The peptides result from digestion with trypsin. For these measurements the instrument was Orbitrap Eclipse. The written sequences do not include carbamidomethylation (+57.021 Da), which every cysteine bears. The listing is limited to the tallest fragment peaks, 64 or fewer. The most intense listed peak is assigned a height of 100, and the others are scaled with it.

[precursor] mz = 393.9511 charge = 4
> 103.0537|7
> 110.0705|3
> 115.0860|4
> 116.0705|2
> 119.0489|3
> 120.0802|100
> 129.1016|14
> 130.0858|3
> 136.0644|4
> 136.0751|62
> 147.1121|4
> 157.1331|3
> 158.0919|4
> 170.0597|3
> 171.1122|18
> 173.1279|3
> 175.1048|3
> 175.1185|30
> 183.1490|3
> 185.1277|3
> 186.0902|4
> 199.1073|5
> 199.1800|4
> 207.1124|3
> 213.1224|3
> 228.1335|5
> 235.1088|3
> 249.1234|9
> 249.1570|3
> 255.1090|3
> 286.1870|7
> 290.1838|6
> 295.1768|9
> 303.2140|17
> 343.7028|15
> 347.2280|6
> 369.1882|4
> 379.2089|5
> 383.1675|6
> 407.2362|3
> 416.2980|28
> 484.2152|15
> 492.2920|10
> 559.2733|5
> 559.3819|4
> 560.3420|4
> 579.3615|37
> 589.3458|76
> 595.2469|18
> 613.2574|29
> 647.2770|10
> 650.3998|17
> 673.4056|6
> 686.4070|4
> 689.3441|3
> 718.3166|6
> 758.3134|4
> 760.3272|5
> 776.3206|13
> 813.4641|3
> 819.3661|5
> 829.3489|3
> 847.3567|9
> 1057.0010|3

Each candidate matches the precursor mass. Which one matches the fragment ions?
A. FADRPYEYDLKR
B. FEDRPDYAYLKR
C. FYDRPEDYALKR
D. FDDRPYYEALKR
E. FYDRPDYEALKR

B, FEDRPDYAYLKR. Matched fragment ions of the b and y series: 3 for A, 9 for B, 4 for C, 3 for D and 3 for E.

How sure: 0.99
Assigned peaks: imm(F) (120.08); imm(Y) (136.08); y1-NH3 (158.09); y1 (175.12); int. YA-CO (207.11); int. YA (235.11); a2 (249.12); y2-NH3 (286.19); y4^2+ (290.18); y2 (303.21); int. DRP (369.19); y6^2+ (407.24); y3 (416.30); int. DRPD (484.22); y4 (579.36); y5 (650.40); b6 (760.33); y6 (813.46)